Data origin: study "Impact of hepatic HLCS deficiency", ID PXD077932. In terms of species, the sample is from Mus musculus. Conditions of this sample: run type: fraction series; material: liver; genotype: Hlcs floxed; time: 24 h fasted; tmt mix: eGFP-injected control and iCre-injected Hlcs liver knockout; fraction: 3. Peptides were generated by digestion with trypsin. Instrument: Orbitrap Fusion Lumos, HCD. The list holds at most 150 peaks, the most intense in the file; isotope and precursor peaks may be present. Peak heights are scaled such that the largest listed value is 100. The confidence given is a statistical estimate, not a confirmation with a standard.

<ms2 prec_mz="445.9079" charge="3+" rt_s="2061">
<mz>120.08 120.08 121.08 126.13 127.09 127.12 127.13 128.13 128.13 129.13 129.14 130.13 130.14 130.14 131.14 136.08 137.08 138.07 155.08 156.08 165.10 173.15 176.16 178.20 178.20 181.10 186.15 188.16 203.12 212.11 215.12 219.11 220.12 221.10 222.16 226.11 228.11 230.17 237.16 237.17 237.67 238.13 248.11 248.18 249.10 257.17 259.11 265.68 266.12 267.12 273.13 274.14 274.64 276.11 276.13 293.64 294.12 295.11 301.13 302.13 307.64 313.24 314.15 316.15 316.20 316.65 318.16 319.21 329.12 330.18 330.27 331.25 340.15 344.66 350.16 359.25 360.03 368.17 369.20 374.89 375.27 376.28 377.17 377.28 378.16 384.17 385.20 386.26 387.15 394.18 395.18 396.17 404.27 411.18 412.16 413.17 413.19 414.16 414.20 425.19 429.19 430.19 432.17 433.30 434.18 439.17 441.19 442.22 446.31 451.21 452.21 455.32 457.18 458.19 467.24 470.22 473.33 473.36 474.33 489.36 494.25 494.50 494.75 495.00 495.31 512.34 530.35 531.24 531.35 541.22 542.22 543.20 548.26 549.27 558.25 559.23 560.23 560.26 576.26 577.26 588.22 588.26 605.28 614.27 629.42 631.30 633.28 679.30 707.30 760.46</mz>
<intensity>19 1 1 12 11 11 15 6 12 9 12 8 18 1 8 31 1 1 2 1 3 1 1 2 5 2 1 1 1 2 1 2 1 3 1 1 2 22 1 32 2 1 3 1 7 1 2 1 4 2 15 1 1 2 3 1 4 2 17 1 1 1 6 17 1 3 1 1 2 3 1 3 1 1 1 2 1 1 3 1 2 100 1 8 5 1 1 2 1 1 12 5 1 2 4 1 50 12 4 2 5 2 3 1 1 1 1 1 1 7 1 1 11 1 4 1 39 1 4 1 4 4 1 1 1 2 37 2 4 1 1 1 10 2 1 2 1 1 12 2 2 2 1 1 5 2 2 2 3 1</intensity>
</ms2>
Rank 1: FQHYMVGPK(tmt)
Reliability: 99%
PTMs: a TMT 6/10/11-plex tag on K9; Precursor error: +0.8 ppm; Matched intensity: 76%; Backbone bonds with an ion: 7 of 8; Protein's organism: Mus musculus
Fragment ions: y1 376.28; b3 413.19; y2 473.33; y3 530.35; y2^2+ 237.17; Imm-Y 136.08; tag ion 230.17; Imm-F 120.08; tag reporter 130.14; int HY 301.13; tag reporter 127.13; int HY-28 273.13; b4 576.26; tag reporter 129.14; tag reporter 128.13; b3-18 395.18; tag reporter 126.13; tag reporter 127.12; int GP-28 127.09; a4 548.26; tag reporter 129.13; tag reporter 131.14; tag reporter 130.13; y1 13C 377.28; tag reporter 128.13; y4 629.42; int QHY 429.19; b3-17 396.17; y3 13C 531.35; b3 13C 414.20; y2 13C 474.33; int QH 266.12; b2 276.13; b5 707.30; int HYM 432.17; y1-17 359.25; y3-18 512.34; y2^2+ 13C 237.67; int HYMV 531.24; b4-17 559.23; int GP 155.08; b4 13C 577.26; int YM 295.11; b2-17 259.11; int YM-28 267.12; a5 679.30; int QHY 13C 430.19; a4 13C 549.27; int QHYM 560.23; Imm-F 13C 121.08; y5 760.46; b4-18 558.25; y3^2+ 265.68; a3 385.20; Imm-Y 13C 137.08; int HY-28 13C 274.14; y3-17^2+ 257.17; tag reporter 130.14; int QH-28 238.13; int HY 13C 302.13; y2-18 455.32; int YMV 394.18